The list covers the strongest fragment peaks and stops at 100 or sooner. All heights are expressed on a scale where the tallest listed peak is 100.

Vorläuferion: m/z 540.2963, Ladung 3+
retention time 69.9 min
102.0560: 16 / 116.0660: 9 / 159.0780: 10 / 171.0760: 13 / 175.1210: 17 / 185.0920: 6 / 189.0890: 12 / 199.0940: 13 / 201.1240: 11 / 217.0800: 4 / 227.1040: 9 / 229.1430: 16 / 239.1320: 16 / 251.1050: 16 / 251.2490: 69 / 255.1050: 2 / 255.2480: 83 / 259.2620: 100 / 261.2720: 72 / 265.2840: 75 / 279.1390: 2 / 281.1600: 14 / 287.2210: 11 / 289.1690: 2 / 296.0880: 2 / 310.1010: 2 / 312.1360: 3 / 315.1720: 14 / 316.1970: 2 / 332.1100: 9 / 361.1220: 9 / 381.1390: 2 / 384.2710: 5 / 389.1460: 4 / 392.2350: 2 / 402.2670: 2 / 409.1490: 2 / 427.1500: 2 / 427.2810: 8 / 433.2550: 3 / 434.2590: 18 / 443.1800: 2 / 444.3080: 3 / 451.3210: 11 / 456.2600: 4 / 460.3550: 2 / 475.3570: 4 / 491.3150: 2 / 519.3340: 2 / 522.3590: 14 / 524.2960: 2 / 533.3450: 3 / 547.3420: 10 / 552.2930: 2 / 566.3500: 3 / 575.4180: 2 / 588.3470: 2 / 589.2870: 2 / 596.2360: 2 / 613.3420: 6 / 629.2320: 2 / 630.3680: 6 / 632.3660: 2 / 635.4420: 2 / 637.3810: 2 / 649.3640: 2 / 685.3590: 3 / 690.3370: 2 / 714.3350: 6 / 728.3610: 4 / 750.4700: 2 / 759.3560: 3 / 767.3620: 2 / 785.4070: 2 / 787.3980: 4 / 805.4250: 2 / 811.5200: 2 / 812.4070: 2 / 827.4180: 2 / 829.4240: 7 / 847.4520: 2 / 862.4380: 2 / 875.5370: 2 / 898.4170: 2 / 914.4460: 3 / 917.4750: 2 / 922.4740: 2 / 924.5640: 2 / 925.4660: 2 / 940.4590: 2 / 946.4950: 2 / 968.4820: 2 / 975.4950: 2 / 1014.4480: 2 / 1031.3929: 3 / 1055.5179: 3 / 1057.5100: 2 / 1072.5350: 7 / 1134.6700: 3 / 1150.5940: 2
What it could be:
1. (tmtpro)-ELPETDADLRR | 90%
Modifications: a TMTpro tag on the N-terminus | Chemical formula: C62[13C]7H116N18[15N]2O24 | Monoisotopic mass: 1617.8647 Da | Error: +1.5 ppm | Share of listed intensity explained: 12% | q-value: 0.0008 | Observed mass: 1617.867 Da
Peak identities:
b1	434.2590
y1	175.1210
imm E	102.0560
b2	547.3420
y3-NH3	427.2810
y7-NH3	829.4240
y9	1072.5350
y5	630.3680
y5-NH3	613.3420
y6-NH3	728.3610
y9-NH3	1055.5179
y3	444.3080
y8	975.4950

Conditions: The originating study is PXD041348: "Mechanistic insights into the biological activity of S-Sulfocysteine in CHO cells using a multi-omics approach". Species: Cricetulus griseus. The digest was prepared with trypsin. The experiment used timsTOF Pro as its mass spectrometer.